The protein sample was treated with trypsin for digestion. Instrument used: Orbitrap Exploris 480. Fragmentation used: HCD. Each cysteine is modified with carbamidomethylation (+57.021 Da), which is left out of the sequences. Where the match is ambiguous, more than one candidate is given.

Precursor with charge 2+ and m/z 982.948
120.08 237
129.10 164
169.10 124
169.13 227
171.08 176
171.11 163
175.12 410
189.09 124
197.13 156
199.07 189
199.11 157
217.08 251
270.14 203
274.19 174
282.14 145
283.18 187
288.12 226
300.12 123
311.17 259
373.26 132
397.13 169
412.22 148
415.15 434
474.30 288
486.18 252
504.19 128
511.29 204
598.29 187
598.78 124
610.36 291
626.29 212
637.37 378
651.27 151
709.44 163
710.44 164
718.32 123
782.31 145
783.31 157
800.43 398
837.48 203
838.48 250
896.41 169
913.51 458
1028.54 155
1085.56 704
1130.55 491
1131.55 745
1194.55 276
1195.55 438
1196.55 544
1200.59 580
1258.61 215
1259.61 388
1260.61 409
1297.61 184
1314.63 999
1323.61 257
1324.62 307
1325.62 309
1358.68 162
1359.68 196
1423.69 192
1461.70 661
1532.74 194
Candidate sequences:
- ESTDAFNDGDLYYTVVR	confident, 99%
Mods: none | Elemental formula: C86H125N21O32 | Bonds covered: 14 of 16 | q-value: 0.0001 | Stretches of unproven order: E1-S2, T3-D4
Ions assigned:
120.08 237 immonium F
129.10 164 ?
169.10 124 ?
169.13 227 ?
171.08 176 ?
171.11 163 ?
175.12 410 y1
189.09 124 a2
197.13 156 ?
199.07 189 b2-18
199.11 157 ?
217.08 251 b2
270.14 203 ?
274.19 174 y2
282.14 145 ?
283.18 187 ?
288.12 226 TDA internal
300.12 123 b3-18
311.17 259 ?
373.26 132 y3
397.13 169 ?
412.22 148 ?
415.15 434 b4-18
474.30 288 y4
486.18 252 b5-18
504.19 128 b5
511.29 204 ?
598.29 187 ?
598.78 124 ?
610.36 291 ?
626.29 212 ?
637.37 378 y5
651.27 151 ?
709.44 163 ?
710.44 164 ?
718.32 123 ?
782.31 145 ?
783.31 157 ?
800.43 398 y6
837.48 203 ?
838.48 250 ?
896.41 169 ?
913.51 458 y7
1028.54 155 y8
1085.56 704 y9
1130.55 491 ?
1131.55 745 ?
1194.55 276 ?
1195.55 438 ?
1196.55 544 ?
1200.59 580 y10
1258.61 215 ?
1259.61 388 ?
1260.61 409 ?
1297.61 184 y11-17
1314.63 999 y11
1323.61 257 ?
1324.62 307 ?
1325.62 309 ?
1358.68 162 ?
1359.68 196 ?
1423.69 192 ?
1461.70 661 y12
1532.74 194 y13